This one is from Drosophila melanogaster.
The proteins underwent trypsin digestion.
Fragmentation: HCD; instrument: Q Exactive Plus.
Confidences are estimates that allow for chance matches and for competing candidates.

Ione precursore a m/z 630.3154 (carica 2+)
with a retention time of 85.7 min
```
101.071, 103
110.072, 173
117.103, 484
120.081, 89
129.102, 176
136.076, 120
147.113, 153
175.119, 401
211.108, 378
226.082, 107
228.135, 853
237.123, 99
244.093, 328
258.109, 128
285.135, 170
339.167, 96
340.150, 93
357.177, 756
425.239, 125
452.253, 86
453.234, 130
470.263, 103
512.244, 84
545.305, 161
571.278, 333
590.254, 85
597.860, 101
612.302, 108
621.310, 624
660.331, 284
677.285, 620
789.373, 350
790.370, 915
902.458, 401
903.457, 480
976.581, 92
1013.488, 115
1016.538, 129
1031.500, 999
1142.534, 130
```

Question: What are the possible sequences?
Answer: QDLILSNGEDR - 99%

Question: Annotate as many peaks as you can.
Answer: 101.07: a1; 175.12: y1; 226.08: b2-H2O; 244.09: b2; 339.17: b3-H2O; 340.15: b3-NH3; 357.18: b3; 452.25: b4-H2O; 453.23: b4-NH3; 470.26: b4; 590.25: y5; 621.31: parent-H2O^2+; 677.29: y6; 790.37: y7; 903.46: y8; 1016.54: y9

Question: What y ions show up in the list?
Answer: y1, y5, y6, y7, y8 and y9.